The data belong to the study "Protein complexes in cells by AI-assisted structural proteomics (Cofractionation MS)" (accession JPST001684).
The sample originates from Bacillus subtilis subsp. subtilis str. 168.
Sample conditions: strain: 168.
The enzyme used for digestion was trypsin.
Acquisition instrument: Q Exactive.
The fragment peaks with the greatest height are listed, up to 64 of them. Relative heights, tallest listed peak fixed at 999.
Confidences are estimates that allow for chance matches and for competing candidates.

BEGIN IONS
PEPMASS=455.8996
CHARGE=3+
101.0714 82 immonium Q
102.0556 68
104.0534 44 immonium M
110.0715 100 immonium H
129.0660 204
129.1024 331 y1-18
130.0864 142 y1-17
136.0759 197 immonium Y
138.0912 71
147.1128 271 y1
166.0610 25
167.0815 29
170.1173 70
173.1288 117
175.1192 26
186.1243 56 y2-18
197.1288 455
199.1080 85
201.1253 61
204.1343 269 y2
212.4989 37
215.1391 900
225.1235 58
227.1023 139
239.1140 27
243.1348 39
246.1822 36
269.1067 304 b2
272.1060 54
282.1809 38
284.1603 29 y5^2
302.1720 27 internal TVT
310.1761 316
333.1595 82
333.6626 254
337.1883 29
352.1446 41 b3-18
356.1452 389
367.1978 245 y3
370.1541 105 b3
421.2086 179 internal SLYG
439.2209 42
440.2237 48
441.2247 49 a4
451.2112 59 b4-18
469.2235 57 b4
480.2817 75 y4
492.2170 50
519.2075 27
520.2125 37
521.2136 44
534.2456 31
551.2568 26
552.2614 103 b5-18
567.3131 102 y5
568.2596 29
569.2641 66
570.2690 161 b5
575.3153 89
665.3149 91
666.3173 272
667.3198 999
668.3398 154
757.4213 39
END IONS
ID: MHTVTQTSLYGK
Probability: 99%
Other possibilities: none in contention
Molecular formula: C59H96N16O19S
Error: +0.8 ppm
Matched intensity: 35%
Cleavages seen: 9 of 11
Species: Bacillus subtilis
Observed mass: 1364.677 Da
Order taken from the database: M1-H2, Q6-T7